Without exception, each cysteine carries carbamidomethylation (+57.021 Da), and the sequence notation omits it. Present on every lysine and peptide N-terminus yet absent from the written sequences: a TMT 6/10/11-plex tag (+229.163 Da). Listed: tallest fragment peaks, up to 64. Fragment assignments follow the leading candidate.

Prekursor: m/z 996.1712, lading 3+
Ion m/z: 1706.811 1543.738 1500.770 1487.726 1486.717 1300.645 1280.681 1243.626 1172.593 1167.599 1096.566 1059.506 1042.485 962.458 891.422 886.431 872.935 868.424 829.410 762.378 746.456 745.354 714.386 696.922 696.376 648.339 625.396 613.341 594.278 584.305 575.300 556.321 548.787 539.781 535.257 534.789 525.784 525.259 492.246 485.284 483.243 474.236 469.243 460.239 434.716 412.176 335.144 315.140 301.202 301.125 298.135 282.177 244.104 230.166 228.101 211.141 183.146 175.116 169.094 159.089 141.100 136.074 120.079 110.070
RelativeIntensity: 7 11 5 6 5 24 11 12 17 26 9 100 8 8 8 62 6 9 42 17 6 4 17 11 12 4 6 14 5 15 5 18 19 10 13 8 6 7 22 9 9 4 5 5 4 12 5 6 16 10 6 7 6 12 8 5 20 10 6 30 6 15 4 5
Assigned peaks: 136.07 immonium Y; 141.10 int PA-CO; 159.09 immonium W; 169.09 int PA; 175.12 y1+; 183.15 int PL-CO; 211.14 int PL; 230.17 whole tag; 244.10 int GW; 282.18 int PLA; 298.14 int PAE; 301.13 int GWG; 301.20 b1+; 315.14 int WGA; 335.14 y2+; 412.18 int PAEN; 485.28 b3+; 525.26 int PAENI; 535.26 y4+; 556.32 b4+; 613.34 b5+; 648.34 y5+; 696.38 b6-H2O+; 714.39 b6+; 745.35 y6-NH3+; 762.38 y6+; 829.41 b7+; 868.42 b8-H2O+; 886.43 b8+; 891.42 y7+; 962.46 y8+; 1042.49 y9-NH3+; 1059.51 y9+; 1096.57 b10+; 1167.60 b11+; 1172.59 y10+; 1243.63 y11+; 1280.68 b12+; 1300.65 y12+; 1486.72 y13+; 1487.73 y13+ isotope; 1500.77 b14+; 1543.74 y14+; 1706.81 y15+
Proposed peptide: APSAGTDGPLALYGWGALPAENISLCR (almost certain, 99%)
Formula: C130[13C]4H209N34[15N]O40S; Monoisotopic mass: 2985.5221 Da; Error: -10.2 ppm; Bond coverage: 23 of 26; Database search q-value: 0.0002; Species: Mus musculus; Precursor neutral mass: 2985.492 Da

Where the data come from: The sample is from Mus musculus. Conditions of this sample: run type: fraction series; material: striatum; mixed conditions: vehicle + L-dopa and sitagliptin + L-dopa; fraction: fraction 11. Cleavage enzyme: trypsin. The mass spectrometer used was Orbitrap Exploris 240, with HCD as the fragmentation method.